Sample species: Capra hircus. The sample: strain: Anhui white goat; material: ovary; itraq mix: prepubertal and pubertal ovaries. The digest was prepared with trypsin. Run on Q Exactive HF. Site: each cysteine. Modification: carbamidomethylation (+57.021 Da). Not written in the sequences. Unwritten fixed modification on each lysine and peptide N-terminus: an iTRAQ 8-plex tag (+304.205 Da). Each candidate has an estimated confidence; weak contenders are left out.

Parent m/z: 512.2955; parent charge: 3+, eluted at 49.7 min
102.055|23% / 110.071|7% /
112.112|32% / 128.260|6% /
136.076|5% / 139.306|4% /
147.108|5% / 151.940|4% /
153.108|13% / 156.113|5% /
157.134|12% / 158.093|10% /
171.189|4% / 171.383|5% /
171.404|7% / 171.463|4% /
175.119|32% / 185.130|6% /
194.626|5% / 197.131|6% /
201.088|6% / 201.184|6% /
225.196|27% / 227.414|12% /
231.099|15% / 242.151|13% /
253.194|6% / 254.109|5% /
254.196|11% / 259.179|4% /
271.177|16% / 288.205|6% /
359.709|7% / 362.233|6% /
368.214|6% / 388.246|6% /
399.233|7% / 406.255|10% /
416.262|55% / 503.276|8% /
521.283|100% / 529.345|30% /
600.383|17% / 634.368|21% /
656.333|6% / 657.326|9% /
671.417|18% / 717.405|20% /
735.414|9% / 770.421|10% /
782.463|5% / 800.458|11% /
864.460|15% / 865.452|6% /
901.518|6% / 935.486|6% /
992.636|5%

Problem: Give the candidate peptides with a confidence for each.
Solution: TDITEAALGALR
ID confidence: 99%
Lower-ranked matches: n/a

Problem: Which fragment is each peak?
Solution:
102.06 Imm-E
157.13 int. AL-28
158.09 y_1-17
175.12 y_1
185.13 int. AL
201.09 int. EA
231.10 int. TE
242.15 int. ALG
271.18 y_2-17
288.21 y_2
399.23 y_4-17
406.26 b_1
416.26 y_4
503.28 b_2-18
521.28 b_2
529.35 y_5
600.38 y_6
634.37 b_3
671.42 y_7
717.41 b_4-18
735.41 b_4
782.46 y_8-18
800.46 y_8
864.46 b_5
901.52 y_9
935.49 b_6

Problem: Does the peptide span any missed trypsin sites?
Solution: Zero.

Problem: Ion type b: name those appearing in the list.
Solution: b1, b2, b3, b4, b5 and b6.

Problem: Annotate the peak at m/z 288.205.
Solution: m/z 288.205: y_2, the last 2 residues (LR), charge 1+.

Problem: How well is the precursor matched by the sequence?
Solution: Calculation gives m/z 512.2963, hence an error of -1.5 ppm.